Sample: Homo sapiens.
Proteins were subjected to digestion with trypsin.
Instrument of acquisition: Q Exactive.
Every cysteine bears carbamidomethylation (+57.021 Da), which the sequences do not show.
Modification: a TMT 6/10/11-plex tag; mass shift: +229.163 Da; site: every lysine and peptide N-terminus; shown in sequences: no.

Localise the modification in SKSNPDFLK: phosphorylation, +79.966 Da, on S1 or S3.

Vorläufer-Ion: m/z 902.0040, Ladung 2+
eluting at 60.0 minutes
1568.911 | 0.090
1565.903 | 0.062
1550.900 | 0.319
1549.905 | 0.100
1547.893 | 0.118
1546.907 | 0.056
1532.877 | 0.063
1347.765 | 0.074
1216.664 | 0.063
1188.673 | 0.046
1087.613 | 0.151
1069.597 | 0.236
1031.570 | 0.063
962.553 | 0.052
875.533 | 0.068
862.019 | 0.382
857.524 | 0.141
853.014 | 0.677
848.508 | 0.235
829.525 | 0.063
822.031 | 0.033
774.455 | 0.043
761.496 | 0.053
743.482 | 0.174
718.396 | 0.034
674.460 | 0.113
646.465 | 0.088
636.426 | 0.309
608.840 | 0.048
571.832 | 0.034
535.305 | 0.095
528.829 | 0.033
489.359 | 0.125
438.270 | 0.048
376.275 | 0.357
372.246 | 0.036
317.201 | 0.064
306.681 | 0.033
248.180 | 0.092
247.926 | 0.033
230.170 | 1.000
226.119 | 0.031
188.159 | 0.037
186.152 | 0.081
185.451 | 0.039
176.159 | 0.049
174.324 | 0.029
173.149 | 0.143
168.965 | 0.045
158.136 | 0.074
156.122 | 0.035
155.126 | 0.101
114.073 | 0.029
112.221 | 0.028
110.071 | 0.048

S3 is the site: SKS(+79.97)NPDFLK. b1 at 317.201 and b2 at 674.460 can be explained by S3 but not by S1.

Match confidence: 0.99
Fragment ions:
* 230.170 = cleaved tag
* 317.201 = b1
* 376.275 = y1
* 489.359 = y2
* 535.305 = b6-H3PO4^2
* 608.840 = b7-H3PO4^2
* 636.426 = y3
* 646.465 = a2
* 674.460 = b2
* 743.482 = b3-H3PO4
* 848.508 = y5
* 853.014 = p-H3PO4^2
* 857.524 = b4-H3PO4
* 962.553 = y6
* 1031.570 = y7-H3PO4
* 1069.597 = b6-H3PO4
* 1216.664 = b7-H3PO4